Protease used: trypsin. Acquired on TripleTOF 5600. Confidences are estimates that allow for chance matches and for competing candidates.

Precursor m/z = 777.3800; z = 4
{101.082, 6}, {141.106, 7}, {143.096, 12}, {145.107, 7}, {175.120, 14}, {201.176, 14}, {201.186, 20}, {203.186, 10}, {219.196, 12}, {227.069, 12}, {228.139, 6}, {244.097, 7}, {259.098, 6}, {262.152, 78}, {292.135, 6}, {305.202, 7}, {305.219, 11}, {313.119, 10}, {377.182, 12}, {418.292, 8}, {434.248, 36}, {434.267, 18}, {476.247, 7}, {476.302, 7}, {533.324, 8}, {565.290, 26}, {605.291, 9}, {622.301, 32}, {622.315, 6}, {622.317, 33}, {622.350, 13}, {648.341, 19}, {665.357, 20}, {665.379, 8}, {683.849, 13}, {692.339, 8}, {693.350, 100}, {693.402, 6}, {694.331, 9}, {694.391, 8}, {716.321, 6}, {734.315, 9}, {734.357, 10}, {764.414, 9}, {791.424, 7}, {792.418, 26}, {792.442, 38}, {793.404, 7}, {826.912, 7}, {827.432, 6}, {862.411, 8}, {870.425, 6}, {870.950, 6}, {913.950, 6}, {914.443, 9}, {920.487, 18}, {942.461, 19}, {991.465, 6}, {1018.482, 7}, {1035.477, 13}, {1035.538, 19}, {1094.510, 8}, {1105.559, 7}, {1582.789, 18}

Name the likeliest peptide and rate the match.
1. [iTRAQ8plex]-EMGAVQDSTGSSASQAEK[iTRAQ8plex]EEVDSR: very strong, 99%

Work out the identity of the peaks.
- y1, 175.120
- y2, 262.152
- y3, 377.182
- b1, 434.248
- y4, 476.247
- b2, 565.290
- y5, 605.291
- b3, 622.317
- y8++, 648.341
- a4, 665.357
- y9++, 683.849
- b4, 693.350
- y6-H2O, 716.321
- b5, 792.418
- y12++, 826.912
- y13++, 870.425
- y14++, 913.950
- y14++ isotope, 914.443
- b6, 920.487
- y15++, 942.461
- b7-NH3, 1018.482

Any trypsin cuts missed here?
The count is 1, after K18.

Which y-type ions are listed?
y1, y2, y3, y4, y5, y8, y9, y12, y13, y14 and y15.

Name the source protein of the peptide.
RRM domain-containing protein (Ahy_A09g042954, A0A445BH67), residues 74 to 97 (not unique: other genes encoding it, 2).

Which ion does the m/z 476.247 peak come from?
The m/z 476.247 peak is y4, meaning the last 4 residues (VDSR), charge 1+.